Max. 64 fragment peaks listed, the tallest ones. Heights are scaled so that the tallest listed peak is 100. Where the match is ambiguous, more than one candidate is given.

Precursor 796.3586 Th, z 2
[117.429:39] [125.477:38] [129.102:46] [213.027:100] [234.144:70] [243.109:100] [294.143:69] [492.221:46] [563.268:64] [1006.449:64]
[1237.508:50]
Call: QNIDDSVEQAEESK
Assignment confidence: highly likely
Precursor error: +1.1 ppm; Intensity explained: 57%; Bond coverage: 5 of 13; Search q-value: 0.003; Source protein: Protein GrpE (grpE, P63191); Protein positions: 23-36; Species: Staphylococcus aureus; Precursor neutral mass: 1590.703 Da
Assigned peaks:
[117.429:39][?] [125.477:38][?] [129.102:46][y_1-H2O] [213.027:100][?] [234.144:70][y_2] [243.109:100][b_2] [294.143:69][?] [492.221:46][y_4] [563.268:64][y_5] [1006.449:64][y_9]
[1237.508:50][?]

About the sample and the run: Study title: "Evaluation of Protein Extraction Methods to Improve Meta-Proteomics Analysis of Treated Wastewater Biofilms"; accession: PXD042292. The protease here was trypsin. Acquisition instrument: Q Exactive HF.